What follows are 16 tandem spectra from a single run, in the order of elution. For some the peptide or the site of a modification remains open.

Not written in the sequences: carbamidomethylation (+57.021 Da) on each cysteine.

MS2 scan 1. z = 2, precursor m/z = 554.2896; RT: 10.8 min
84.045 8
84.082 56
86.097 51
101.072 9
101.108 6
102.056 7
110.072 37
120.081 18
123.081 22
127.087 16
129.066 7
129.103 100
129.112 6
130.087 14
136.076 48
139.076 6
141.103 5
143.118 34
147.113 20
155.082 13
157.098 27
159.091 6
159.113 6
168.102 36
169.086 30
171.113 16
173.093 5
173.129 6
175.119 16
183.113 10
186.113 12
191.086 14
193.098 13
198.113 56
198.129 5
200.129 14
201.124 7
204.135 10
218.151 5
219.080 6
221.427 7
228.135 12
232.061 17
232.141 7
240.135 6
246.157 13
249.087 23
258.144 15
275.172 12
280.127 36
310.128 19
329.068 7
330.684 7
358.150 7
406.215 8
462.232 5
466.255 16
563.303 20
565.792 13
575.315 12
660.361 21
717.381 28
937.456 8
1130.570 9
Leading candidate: GLGYGPPPHGR
Conf.: secure
Explained intensity: 29%
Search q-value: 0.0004
Species: Nitrospira moscoviensis
Fragment ions:
imm(L/I): 86.10
imm(H): 110.07
imm(Y): 136.08
a2: 143.12
b2: 171.11
y1: 175.12
b3: 228.14
y2: 232.14
y6++: 330.68
y4: 466.26
y5: 563.30
y6: 660.36
y7: 717.38
y9: 937.46

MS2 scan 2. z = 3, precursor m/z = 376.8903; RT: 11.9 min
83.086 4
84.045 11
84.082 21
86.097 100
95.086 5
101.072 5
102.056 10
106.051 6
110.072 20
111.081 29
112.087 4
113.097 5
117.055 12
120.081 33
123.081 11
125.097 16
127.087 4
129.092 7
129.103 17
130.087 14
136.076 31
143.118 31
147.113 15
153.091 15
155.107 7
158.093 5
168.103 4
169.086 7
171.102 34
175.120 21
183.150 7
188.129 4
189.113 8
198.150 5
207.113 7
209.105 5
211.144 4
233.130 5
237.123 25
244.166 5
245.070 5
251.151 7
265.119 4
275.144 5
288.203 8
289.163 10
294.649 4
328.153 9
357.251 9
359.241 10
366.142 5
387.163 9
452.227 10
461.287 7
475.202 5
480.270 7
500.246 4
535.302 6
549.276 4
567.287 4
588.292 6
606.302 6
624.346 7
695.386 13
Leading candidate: HAHELLAPLK
Conf.: secure
Explained intensity: 33%
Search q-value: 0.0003
Species: Nitrospira moscoviensis
Fragment ions:
imm(E-H2O): 84.05
imm(K-NH3): 84.08
imm(L/I): 86.10
imm(E): 102.06
imm(H): 110.07
y1-H2O: 129.10
y1-NH3: 130.09
y1: 147.11
b2: 209.11
b5++: 294.65
b3-H2O: 328.15
y3: 357.25
b4: 475.20
b5: 588.29

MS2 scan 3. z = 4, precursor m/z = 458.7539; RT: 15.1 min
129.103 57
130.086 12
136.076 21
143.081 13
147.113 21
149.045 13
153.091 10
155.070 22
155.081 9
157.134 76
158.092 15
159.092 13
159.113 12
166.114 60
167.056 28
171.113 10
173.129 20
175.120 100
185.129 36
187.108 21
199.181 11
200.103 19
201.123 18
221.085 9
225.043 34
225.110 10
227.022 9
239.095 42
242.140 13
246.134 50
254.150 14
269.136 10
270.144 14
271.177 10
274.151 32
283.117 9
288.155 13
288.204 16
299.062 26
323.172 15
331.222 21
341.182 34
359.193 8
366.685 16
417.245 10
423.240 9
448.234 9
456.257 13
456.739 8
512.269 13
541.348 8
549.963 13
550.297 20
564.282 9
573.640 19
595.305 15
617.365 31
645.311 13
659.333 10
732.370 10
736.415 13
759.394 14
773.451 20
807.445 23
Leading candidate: IALSLREHHLDTDRR
Conf.: secure
Explained intensity: 34%
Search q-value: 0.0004
Species: Nitrospira moscoviensis
Fragment ions:
a2: 157.13
y1-NH3: 158.09
y2++: 166.11
y1: 175.12
b2: 185.13
y4++: 274.15
y2: 331.22
y7++: 456.74
y12+++: 512.27
y13+++: 549.96
y13+++ M+1: 550.30
y14+++: 573.64
y10-NH3++: 659.33
y12-NH3++: 759.39
Apparently also in the isolation window: AAGVTVELR [z=2] - b2 143.08, b3 200.10, y2 288.20, y3 417.25, y5 617.37, y7 773.45

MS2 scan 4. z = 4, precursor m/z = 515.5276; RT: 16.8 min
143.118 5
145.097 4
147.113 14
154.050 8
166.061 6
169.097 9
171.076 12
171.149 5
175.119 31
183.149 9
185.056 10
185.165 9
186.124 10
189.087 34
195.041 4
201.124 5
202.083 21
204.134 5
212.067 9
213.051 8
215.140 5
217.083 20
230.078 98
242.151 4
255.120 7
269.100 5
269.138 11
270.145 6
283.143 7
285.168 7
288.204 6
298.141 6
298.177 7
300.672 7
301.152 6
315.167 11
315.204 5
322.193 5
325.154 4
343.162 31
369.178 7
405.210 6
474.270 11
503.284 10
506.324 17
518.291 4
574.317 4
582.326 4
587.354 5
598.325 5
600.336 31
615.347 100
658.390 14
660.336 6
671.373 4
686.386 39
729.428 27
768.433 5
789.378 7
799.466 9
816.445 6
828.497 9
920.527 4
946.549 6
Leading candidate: SEEPIELRTVHPAPPASTK
Conf.: probable
Explained intensity: 16%
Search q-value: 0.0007
Species: Nitrospira moscoviensis
Fragment ions:
y1: 147.11
a2: 189.09
b2: 217.08
y6++: 300.67
y5: 503.28
y6-H2O: 582.33
y6: 600.34
y7: 671.37
y8: 768.43

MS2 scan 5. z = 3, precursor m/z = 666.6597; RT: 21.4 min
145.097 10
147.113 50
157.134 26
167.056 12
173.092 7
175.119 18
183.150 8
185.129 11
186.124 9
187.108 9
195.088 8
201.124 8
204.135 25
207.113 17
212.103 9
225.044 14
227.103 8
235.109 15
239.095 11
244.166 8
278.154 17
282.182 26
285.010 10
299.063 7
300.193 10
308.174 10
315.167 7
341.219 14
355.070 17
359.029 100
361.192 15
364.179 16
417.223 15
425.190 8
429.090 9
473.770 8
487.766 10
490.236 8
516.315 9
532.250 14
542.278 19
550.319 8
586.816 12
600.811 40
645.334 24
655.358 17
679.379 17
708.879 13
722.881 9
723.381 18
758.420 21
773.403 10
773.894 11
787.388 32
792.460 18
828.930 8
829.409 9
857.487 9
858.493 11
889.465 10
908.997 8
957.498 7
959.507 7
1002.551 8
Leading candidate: RLREQGYAPEMIEM(+15.99)MK
Conf.: favoured
Other contenders: RLREQGYAPEMIEMM(+15.99)K, outside chance
Too few site-determining ions to place the modification firmly.
Fragment ions, taking the likeliest candidate:
y1: 147.11
y2: 278.15
y3-CH4SO: 361.19
y3: 425.19
b8++: 487.77
y4-CH4SO: 490.24
b10++: 600.81
b13++: 787.39
b8-NH3: 957.50
Apparently also in the isolation window: AIYKRPEDGIVLIDQNR [z=3] - y1 175.12, b2 185.13, y3 417.22, y4 532.25, y5 645.33, y6 758.42, y7 857.49

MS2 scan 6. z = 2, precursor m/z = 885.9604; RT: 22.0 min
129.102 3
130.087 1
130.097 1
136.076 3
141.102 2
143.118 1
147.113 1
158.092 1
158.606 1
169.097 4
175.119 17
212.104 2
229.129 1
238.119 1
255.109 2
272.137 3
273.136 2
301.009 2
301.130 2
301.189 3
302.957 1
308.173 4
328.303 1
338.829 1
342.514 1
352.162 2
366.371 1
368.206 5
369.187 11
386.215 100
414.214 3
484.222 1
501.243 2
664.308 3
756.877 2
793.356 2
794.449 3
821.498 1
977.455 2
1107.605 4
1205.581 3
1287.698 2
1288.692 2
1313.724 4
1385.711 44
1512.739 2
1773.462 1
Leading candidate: AGIPARVEAIEYDPNR
Conf.: probable
Explained intensity: 82%
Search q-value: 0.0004
Species: Nitrospira moscoviensis
Fragment ions:
imm(Y): 136.08
int(PA-CO): 141.10
y1-NH3: 158.09
int(PA): 169.10
y1: 175.12
int(PN): 212.10
y2-NH3: 272.14
y3-H2O: 368.21
y3-NH3: 369.19
y3: 386.22
y4-NH3: 484.22
y4: 501.24
y5: 664.31
y13-NH3++: 756.88
y6: 793.36
b8: 794.45
y8: 977.46
b11: 1107.61
y10: 1205.58
b13: 1385.71
y13-NH3: 1512.74

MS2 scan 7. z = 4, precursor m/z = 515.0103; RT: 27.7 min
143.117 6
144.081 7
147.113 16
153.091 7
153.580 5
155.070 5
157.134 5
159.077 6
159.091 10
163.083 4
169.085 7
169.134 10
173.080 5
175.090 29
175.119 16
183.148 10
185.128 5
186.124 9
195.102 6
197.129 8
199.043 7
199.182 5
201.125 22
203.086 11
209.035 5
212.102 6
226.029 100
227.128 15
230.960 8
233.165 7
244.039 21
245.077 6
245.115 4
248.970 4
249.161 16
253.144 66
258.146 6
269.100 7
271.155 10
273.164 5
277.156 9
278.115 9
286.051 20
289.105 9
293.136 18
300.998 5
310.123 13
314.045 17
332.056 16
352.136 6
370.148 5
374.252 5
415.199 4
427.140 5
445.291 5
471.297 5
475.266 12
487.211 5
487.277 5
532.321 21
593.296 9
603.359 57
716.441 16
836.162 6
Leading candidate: AMDENKEVYNFLASAARK
Conf.: probable
Explained intensity: 20%
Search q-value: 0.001
Species: Nitrospira moscoviensis
Fragment ions:
y1: 147.11
a2: 175.09
b2: 203.09
y3: 374.25
y4: 445.29
y5: 532.32
y6: 603.36
y7: 716.44

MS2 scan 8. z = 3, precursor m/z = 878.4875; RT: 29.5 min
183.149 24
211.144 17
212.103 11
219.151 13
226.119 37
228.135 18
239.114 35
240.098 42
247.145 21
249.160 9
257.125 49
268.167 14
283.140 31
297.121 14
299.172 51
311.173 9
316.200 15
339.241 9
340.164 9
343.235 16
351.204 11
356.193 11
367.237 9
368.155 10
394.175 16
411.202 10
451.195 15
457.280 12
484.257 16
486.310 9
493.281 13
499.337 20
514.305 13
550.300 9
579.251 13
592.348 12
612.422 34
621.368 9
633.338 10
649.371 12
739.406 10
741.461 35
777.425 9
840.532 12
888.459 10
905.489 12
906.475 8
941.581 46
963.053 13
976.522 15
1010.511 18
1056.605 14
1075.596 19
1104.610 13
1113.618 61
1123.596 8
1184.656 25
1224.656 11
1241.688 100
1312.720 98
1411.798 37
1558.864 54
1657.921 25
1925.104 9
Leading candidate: AVQQGPQGPIVFVAGAGDTVEIRPVK
Conf.: secure
Explained intensity: 74%
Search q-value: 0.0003
Species: Nitrospira moscoviensis
Fragment ions:
int(PI-CO): 183.15
int(PI): 211.14
int(VF-CO): 219.15
int(PQ): 226.12
int(VQ): 228.14
int(VF): 247.15
int(QQ): 257.13
int(GPI): 268.17
int(QGP): 283.14
b3: 299.17
int(GPQG): 340.16
y3: 343.24
int(VQQ): 356.19
int(GPIV): 367.24
int(QQGP): 411.20
int(PIVF): 457.28
b5: 484.26
int(PQGPI): 493.28
y4: 499.34
int(PQGPIV): 592.35
y5: 612.42
y6: 741.46
y7: 840.53
y8: 941.58
y19++: 963.05
b10: 976.52
y9: 1056.61
b11: 1075.60
y10: 1113.62
y11: 1184.66
y12-NH3: 1224.66
y12: 1241.69
y13: 1312.72
y14: 1411.80
y15: 1558.86
y16: 1657.92
y19: 1925.10

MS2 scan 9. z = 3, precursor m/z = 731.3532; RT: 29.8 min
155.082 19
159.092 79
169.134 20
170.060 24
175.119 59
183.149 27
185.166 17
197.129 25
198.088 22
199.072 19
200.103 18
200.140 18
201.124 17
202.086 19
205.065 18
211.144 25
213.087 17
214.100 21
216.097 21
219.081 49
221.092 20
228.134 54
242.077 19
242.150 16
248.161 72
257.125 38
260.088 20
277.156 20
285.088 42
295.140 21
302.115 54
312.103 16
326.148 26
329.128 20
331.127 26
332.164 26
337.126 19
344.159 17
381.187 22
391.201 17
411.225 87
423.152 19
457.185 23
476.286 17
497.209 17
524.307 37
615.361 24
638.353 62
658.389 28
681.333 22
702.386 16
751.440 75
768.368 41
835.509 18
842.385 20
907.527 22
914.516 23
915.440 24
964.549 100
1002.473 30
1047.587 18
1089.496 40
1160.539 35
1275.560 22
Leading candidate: GAQSMLYGSDAM(+15.99)GGVINIYTK
Conf.: probable
Explained intensity: 37%
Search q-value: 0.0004
Species: Nitrospira moscoviensis
Fragment ions:
int(GSD-H2O): 242.08
y2: 248.16
b3: 257.13
int(GSD): 260.09
b4-H2O: 326.15
int(GSDA): 331.13
int(SML): 332.16
b4: 344.16
int(NIY): 391.20
y3: 411.23
int(YGSD): 423.15
b5-H2O: 457.19
y4: 524.31
y5: 638.35
y6: 751.44
y8: 907.53
y9: 964.55
y10-CH4SO: 1047.59

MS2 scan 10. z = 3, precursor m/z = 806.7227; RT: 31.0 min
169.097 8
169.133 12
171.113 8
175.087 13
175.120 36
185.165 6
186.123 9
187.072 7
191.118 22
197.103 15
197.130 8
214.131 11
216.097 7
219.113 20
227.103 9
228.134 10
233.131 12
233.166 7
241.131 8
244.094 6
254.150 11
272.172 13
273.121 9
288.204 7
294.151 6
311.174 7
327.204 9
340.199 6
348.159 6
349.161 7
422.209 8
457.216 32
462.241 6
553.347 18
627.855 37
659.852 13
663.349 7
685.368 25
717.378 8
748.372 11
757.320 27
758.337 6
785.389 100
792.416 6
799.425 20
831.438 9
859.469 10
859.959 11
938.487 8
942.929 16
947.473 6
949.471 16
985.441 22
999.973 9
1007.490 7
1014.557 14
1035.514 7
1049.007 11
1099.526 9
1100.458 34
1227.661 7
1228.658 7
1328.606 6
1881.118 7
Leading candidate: GRQDGQDLDDWLRAEEIVM(+15.99)R
Conf.: probable
Explained intensity: 42%
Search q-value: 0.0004
Species: Nitrospira moscoviensis
Fragment ions:
y1: 175.12
b2-NH3: 197.10
b2: 214.13
b4: 457.22
y10-CH4SO++: 627.86
y10++: 659.85
y5: 663.35
b7: 757.32
p-CH4SO+++: 785.39
b16++: 942.93
b9: 985.44
b18++: 1049.01
b10: 1100.46

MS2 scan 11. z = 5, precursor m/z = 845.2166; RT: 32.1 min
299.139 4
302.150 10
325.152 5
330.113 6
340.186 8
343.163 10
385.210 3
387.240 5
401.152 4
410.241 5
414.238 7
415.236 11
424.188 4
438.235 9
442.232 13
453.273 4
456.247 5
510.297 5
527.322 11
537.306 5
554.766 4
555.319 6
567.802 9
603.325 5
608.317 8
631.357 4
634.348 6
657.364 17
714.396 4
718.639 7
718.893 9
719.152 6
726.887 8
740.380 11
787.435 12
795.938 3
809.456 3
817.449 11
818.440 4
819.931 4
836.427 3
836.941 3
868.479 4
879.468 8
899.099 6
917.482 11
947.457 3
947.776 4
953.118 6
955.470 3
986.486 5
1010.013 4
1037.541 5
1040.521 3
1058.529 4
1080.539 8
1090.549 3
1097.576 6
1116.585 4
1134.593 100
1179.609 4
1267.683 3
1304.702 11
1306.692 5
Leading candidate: SVPGFLIEPYYVYYSNRYGSNDNAGQGLGTAKHSNQVR
Conf.: uncertain
Fragment ions:
y5: 603.33
y12++: 634.35
y14++: 726.89
y6: 740.38
y7: 868.48
y26+++: 953.12
y10-NH3: 1080.54
y10: 1097.58
y12: 1267.68

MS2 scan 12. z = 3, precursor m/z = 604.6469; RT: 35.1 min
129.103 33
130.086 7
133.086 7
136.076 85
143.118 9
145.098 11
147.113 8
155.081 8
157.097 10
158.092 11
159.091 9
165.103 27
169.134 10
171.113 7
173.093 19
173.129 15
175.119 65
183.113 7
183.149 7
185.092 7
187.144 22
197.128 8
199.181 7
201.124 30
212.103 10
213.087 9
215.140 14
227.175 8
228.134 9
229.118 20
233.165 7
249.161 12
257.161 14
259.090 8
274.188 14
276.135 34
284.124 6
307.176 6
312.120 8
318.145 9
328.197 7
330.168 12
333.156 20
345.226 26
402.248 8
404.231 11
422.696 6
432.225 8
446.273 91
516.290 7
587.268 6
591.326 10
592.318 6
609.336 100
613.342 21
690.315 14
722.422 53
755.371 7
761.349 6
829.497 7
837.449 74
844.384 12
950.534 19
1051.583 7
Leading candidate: FQGVEEATLDLYTAVR
Conf.: secure
Explained intensity: 77%
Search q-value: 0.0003
Species: Nitrospira moscoviensis
Fragment ions:
int(GV-CO): 129.10
imm(Y): 136.08
int(AV-CO): 143.12
int(AT-CO): 145.10
int(AT-H2O): 155.08
int(GV): 157.10
y1-NH3: 158.09
int(AV): 171.11
int(AT): 173.09
y1: 175.12
int(TL-CO): 187.14
int(TL-H2O): 197.13
int(VE-CO): 201.12
int(TL): 215.14
int(VE): 229.12
y2-NH3: 257.16
y2: 274.19
b2: 276.14
y3-NH3: 328.20
int(TLD): 330.17
b3: 333.16
y3: 345.23
a4: 404.23
b4: 432.23
y4: 446.27
y5-H2O: 591.33
y5: 609.34
b6: 690.32
y6: 722.42
b7: 761.35
y7: 837.45
b8-H2O: 844.38
y8: 950.53
y9: 1051.58

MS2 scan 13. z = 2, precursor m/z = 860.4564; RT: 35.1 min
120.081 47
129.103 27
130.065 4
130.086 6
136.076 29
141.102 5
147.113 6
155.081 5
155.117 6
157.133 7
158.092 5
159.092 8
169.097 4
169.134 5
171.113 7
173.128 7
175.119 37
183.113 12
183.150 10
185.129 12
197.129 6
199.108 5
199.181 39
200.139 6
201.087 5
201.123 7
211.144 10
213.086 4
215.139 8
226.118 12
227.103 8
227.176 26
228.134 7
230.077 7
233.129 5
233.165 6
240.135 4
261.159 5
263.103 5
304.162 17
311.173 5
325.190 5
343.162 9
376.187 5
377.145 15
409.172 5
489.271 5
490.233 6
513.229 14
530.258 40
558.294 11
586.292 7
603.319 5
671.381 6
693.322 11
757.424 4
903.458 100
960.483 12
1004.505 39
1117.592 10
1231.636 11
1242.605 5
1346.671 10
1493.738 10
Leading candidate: ILFDNLTPLYPEER
Conf.: secure
Explained intensity: 74%
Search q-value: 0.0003
Species: Nitrospira moscoviensis
Fragment ions:
imm(F): 120.08
imm(Y): 136.08
y1-NH3: 158.09
int(TP-CO): 171.11
y1: 175.12
int(PL-CO): 183.15
int(LT-H2O): 197.13
int(TP): 199.11
a2: 199.18
int(NL-CO): 200.14
int(PL): 211.14
int(LT): 215.14
int(PE): 227.10
b2: 227.18
int(NL): 228.13
int(DN): 230.08
int(LF-CO): 233.17
int(LF): 261.16
int(FD): 263.10
y2: 304.16
int(DNL): 343.16
int(LFD): 376.19
int(FDN): 377.15
b4: 489.27
int(LFDN): 490.23
y4-NH3: 513.23
y4: 530.26
b5-NH3: 586.29
b5: 603.32
y5: 693.32
y7: 903.46
y8: 1004.51
y9: 1117.59
y10: 1231.64
y11: 1346.67
y12: 1493.74

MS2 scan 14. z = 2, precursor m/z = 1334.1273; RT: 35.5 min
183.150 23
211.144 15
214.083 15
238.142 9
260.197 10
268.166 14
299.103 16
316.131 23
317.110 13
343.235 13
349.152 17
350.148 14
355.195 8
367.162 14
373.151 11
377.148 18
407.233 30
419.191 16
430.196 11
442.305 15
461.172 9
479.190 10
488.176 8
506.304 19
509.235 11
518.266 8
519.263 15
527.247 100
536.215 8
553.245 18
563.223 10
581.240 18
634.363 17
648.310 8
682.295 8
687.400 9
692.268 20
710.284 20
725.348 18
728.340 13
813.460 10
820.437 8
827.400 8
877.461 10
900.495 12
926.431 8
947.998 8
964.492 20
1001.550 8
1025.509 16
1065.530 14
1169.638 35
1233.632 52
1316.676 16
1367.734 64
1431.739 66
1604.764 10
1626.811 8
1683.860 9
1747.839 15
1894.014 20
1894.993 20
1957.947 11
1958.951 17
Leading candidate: GSSYWEPLGSGDPTPATSGWQVM(+15.99)IK
Conf.: secure
Explained intensity: 65%
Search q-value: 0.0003
Species: Nitrospira moscoviensis
Fragment ions:
b3-H2O: 214.08
y2: 260.20
int(PLG): 268.17
int(GSGD): 317.11
y3-CH4SO: 343.24
b4-H2O: 377.15
y3: 407.23
y4-CH4SO: 442.31
int(YWE): 479.19
y4: 506.30
int(PLGSGD): 527.25
a5: 553.25
b5-H2O: 563.22
b5: 581.24
y5: 634.36
b6-H2O: 692.27
b6: 710.28
y7-CH4SO: 813.46
y6: 820.44
y7: 877.46
y8-CH4SO: 900.50
y8: 964.49
y9-CH4SO: 1001.55
y9: 1065.53
y11-CH4SO: 1169.64
y11: 1233.63
y12-H2O: 1316.68
y13-CH4SO: 1367.73
y13: 1431.74
y16-CH4SO: 1626.81
y17: 1747.84
y19: 1957.95
y19 M+1: 1958.95

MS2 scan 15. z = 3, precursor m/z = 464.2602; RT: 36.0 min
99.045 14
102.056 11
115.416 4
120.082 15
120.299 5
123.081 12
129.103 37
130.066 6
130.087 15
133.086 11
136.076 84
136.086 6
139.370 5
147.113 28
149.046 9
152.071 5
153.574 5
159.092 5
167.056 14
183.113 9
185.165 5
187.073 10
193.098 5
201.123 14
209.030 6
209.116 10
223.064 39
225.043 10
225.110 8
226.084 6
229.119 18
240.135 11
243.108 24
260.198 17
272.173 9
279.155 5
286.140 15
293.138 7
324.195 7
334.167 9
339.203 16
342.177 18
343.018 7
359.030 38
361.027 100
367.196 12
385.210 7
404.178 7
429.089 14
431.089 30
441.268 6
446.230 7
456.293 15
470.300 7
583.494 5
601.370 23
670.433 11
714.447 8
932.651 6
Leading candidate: EGVVEYLNQVLK
Conf.: secure
Explained intensity: 33%
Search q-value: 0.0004
Species: Nitrospira moscoviensis
Fragment ions:
a1: 102.06
y1-H2O: 129.10
y1-NH3: 130.09
imm(Y): 136.08
y1: 147.11
b2: 187.07
y2: 260.20
b3: 286.14
int(NQV): 342.18
b4-H2O: 367.20
b4: 385.21
y4-NH3: 470.30
y5: 601.37
y6: 714.45

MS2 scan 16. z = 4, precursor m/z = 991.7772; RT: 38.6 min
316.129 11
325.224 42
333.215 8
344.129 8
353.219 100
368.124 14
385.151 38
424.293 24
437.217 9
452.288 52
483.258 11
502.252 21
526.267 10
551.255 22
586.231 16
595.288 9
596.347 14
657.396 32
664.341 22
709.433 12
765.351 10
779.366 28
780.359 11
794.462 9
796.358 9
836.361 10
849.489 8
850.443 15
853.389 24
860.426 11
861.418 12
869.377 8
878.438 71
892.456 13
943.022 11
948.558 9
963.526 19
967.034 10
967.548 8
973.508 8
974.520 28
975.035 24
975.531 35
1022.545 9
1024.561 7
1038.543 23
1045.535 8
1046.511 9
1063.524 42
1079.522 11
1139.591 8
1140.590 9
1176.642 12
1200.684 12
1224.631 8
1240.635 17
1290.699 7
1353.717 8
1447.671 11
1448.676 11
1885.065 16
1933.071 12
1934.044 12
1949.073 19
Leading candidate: GPIPMDGANPIWESVPGVVVPLSGQLITTPM(+15.99)HPNISVK
Conf.: probable
Explained intensity: 48%
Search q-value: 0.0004
Species: Nitrospira moscoviensis
Fragment ions:
y3: 333.22
int(PMD): 344.13
int(VPGV): 353.22
int(PGVVV): 452.29
int(PLSGQ): 483.26
int(PIWE): 526.27
int(PMDGAN): 586.23
y6: 657.40
y7: 794.46
b9-NH3: 836.36
b9: 853.39
y18++: 975.04
y18++ M+1: 975.53
y19++: 1024.56
y9: 1038.54
b11-NH3: 1046.51
b11: 1063.52
y10: 1139.59
y10 M+1: 1140.59
y11-CH4SO: 1176.64
y23++: 1200.68
y11: 1240.64
y12: 1353.72
b14-H2O: 1447.67
b14-NH3: 1448.68
y18-CH4SO: 1885.07
y18: 1949.07

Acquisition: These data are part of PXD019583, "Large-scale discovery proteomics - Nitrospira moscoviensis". Sample: Nitrospira moscoviensis. Sample details: strain: M-1; genome: NZ_CP011801.1; material: cells; medium: NOB mineral salts medium with nitrite; setting: membrane bioreactor, steady state; extract: membrane protein fraction (DDM solubilised). Digested with trypsin. Spectra from Q Exactive.